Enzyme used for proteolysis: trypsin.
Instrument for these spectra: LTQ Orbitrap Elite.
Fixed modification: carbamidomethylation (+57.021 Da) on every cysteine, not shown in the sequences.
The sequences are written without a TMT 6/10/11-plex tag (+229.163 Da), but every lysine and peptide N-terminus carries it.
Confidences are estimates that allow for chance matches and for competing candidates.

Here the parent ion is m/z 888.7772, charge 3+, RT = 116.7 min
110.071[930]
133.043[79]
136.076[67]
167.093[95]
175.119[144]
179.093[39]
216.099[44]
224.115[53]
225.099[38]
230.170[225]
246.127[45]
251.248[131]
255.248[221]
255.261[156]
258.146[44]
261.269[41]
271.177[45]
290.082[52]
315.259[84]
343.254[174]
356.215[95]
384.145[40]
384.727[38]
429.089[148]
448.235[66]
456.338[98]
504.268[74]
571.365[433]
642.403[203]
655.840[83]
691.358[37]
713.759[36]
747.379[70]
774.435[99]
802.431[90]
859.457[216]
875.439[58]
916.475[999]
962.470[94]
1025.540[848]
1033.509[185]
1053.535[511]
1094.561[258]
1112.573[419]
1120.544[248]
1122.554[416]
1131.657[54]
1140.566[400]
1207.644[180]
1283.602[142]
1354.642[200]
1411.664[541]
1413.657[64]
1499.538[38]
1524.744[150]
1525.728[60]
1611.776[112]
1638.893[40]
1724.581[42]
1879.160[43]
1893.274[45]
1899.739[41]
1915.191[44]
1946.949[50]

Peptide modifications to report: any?
No, nothing to report.

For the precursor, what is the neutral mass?
It comes to 2663.310 Da, via (m/z − 1.00728) × 3.

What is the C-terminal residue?
Arginine (R)

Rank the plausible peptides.
1) ILDACGGHSIGAYSASQGIECIR [firm, 99%]

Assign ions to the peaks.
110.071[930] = H immonium
133.043[79] = C(cam) immonium
136.076[67] = Y immonium
167.093[95] = ?
175.119[144] = y1
179.093[39] = ?
216.099[44] = internal SQ
224.115[53] = ?
225.099[38] = internal HS
230.170[225] = cleaved tag
246.127[45] = ?
251.248[131] = ?
255.248[221] = ?
255.261[156] = ?
258.146[44] = internal SIG
261.269[41] = ?
271.177[45] = y2-NH3
290.082[52] = internal EC
315.259[84] = a1
343.254[174] = b1
356.215[95] = ?
384.145[40] = ?
384.727[38] = ?
429.089[148] = ?
448.235[66] = y3
456.338[98] = b2
504.268[74] = ?
571.365[433] = b3
642.403[203] = b4
655.840[83] = b11²⁺
691.358[37] = b12²⁺
713.759[36] = ?
747.379[70] = y6
774.435[99] = a5
802.431[90] = b5
859.457[216] = b6
875.439[58] = y7
916.475[999] = b7
962.470[94] = y8
1025.540[848] = a8
1033.509[185] = y9
1053.535[511] = b8
1094.561[258] = ?
1112.573[419] = a9
1120.544[248] = y10
1122.554[416] = b9-H2O
1131.657[54] = ?
1140.566[400] = b9
1207.644[180] = ?
1283.602[142] = y11
1354.642[200] = y12
1411.664[541] = y13
1413.657[64] = ?
1499.538[38] = ?
1524.744[150] = y14
1525.728[60] = ?
1611.776[112] = y15
1638.893[40] = ?
1724.581[42] = ?
1879.160[43] = ?
1893.274[45] = ?
1899.739[41] = ?
1915.191[44] = ?
1946.949[50] = ?

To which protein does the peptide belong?
alanine transaminase (A0A3Q2CKY3), residues 614 to 636.

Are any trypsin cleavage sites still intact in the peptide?
No missed cleavages.

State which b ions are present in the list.
b1, b2, b3, b4, b5, b6, b7, b8, b9, b11 and b12.

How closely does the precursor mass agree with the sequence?
Error +3.7 ppm vs. calculated m/z 888.7739.